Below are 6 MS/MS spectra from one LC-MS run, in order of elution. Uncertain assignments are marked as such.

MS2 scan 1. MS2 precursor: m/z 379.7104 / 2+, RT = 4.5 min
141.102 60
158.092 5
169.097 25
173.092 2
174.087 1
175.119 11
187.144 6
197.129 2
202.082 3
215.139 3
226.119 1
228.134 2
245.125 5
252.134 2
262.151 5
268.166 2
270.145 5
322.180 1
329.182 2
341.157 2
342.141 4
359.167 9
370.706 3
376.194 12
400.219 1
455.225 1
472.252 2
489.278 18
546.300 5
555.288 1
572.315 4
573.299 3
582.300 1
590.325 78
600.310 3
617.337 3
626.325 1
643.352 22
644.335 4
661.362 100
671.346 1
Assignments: nothing assigned
Likeliest peptide: unknown

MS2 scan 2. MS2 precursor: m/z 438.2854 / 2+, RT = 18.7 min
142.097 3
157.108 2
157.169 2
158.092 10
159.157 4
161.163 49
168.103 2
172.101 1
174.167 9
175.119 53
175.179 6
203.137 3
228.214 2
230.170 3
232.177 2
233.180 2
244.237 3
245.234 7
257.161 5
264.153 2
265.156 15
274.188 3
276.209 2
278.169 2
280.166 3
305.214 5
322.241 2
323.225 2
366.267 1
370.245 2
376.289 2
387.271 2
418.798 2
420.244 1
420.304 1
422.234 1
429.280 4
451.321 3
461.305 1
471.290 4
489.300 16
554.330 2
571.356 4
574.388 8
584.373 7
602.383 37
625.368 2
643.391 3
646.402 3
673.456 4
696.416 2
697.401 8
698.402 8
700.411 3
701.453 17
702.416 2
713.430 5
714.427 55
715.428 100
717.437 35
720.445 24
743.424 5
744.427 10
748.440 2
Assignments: nothing assigned
Likeliest peptide: no confident match

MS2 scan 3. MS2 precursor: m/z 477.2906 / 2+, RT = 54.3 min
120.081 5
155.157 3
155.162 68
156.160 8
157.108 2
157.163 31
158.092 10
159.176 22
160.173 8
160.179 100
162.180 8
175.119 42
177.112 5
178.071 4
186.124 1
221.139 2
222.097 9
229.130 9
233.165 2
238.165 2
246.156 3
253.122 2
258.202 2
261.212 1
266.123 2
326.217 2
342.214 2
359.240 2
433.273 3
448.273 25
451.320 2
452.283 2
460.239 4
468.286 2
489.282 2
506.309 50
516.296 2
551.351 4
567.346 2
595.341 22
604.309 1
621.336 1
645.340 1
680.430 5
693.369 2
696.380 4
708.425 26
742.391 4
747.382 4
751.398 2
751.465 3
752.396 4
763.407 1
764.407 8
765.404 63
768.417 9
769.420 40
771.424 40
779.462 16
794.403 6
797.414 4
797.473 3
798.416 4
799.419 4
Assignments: nothing assigned
Likeliest peptide: none found

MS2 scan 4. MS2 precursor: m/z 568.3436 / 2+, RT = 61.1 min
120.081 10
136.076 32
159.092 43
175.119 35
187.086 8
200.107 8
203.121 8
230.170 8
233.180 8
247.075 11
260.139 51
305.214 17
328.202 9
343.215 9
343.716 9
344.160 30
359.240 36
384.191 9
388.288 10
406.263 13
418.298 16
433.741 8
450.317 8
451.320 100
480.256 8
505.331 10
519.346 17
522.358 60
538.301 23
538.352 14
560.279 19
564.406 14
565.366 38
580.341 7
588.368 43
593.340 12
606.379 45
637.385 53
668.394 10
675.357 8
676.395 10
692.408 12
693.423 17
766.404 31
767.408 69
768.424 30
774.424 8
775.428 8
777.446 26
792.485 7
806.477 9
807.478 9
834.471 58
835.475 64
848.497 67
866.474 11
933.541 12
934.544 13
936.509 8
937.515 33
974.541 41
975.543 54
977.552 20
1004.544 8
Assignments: 175.119 y1 +R, 359.240 y3 +AI, 418.298 b1 +(tmtpro)-L, 565.366 b2 +F, 777.446 b4 +PD, 120.081 immonium F, 305.214 intact tag
Likeliest peptide: (tmtpro)-LFPDAIR - about even, 50%

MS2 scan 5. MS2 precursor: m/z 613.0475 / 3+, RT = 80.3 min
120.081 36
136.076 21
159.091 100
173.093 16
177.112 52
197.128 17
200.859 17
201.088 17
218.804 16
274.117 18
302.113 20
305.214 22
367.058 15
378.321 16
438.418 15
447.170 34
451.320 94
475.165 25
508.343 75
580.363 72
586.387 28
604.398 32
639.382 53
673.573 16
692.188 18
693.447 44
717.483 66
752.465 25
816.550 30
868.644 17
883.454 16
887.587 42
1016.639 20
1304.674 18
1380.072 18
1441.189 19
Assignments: nothing assigned
Likeliest peptide: no peptide assigned

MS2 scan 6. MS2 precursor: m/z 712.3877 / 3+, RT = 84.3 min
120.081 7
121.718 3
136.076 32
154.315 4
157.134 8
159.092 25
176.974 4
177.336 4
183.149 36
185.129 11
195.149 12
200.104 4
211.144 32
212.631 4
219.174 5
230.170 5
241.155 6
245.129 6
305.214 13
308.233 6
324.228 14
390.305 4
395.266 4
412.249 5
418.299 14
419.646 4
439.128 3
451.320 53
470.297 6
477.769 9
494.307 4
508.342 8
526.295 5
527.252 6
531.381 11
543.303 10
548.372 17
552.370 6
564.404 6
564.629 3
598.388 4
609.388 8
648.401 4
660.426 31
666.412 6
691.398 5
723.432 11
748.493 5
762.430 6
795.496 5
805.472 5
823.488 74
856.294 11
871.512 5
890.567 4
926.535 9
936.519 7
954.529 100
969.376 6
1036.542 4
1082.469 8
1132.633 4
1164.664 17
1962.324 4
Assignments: nothing assigned
Likeliest peptide: no confident match

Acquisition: Sample origin: Mus musculus. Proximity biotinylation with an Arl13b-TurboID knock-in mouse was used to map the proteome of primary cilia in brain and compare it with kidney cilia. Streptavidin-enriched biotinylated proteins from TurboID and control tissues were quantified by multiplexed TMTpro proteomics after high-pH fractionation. Sample conditions: extract: streptavidin-enriched biotinylated proteins; fraction: fraction 8. Peptides were generated by digestion with trypsin. Spectra were acquired by HCD fragmentation.